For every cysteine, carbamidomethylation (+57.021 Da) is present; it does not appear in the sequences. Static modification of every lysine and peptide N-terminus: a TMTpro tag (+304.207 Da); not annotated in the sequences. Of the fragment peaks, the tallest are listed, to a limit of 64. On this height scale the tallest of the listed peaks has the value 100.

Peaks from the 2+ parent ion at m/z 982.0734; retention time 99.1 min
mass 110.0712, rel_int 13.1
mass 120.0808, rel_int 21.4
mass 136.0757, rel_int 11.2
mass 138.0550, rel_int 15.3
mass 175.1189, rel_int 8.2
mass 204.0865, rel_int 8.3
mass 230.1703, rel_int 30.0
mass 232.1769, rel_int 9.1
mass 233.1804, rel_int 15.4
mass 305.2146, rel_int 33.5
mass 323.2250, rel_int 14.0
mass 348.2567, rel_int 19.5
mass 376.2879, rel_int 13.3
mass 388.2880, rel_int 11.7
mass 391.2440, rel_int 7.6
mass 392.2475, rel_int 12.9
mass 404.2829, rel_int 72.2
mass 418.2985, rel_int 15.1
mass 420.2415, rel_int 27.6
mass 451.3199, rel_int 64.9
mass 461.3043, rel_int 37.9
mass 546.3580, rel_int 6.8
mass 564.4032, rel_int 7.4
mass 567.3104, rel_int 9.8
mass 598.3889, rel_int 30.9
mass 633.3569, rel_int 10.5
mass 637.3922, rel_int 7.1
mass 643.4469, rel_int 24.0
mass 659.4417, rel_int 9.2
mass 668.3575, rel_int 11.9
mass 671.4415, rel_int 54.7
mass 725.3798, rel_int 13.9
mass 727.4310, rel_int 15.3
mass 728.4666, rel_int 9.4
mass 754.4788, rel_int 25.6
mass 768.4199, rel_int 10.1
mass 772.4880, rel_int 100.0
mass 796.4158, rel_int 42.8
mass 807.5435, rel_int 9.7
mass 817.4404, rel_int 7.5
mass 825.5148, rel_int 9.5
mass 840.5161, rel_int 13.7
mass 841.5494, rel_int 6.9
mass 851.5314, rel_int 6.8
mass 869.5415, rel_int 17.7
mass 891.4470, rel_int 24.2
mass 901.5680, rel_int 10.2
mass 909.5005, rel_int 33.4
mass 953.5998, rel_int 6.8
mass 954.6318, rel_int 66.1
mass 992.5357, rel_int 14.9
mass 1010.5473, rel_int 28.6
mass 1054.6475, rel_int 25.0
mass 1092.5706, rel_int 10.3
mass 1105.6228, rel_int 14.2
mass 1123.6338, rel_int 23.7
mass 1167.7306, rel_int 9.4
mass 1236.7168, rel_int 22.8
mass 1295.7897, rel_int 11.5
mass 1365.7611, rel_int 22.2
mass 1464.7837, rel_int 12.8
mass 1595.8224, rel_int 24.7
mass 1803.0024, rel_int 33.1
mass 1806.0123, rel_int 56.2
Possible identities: {"DFTGAITLLEFK": "99%"}
Molecular formula: C80[13C]14H149N15[15N]4O25; Precursor error: -0.0 ppm; Bond coverage: 11 of 11; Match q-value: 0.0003; Residues whose order the peaks leave open: none
Fragment assignments:
451.3199 → y1
796.4158 → b5
305.2146 → cleaved tag
909.5005 → b6
598.3889 → y2
1010.5473 → b7
420.2415 → b1
1054.6475 → y6
1123.6338 → b8
1236.7168 → b9
1365.7611 → b10
120.0808 → immonium F
727.4310 → y3
992.5357 → b7-H2O
1105.6228 → b8-H2O
725.3798 → b4
840.5161 → y4
392.2475 → a1
668.3575 → b3
1295.7897 → y9
768.4199 → a5
567.3104 → b2
1167.7306 → y7
953.5998 → y5

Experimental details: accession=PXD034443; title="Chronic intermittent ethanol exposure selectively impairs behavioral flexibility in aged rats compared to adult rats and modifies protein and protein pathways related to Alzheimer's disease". The sample under study is from Rattus norvegicus. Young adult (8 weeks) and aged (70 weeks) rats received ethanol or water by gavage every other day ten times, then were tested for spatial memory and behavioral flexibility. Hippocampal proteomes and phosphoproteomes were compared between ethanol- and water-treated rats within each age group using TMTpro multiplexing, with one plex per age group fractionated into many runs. The sample: material: hippocampus; time: aged (70 weeks old at start); tmt mix: ethanol gavage and water gavage rats; fraction: 13. Proteins were proteolysed with trypsin. For these measurements the instrument was Q Exactive HF.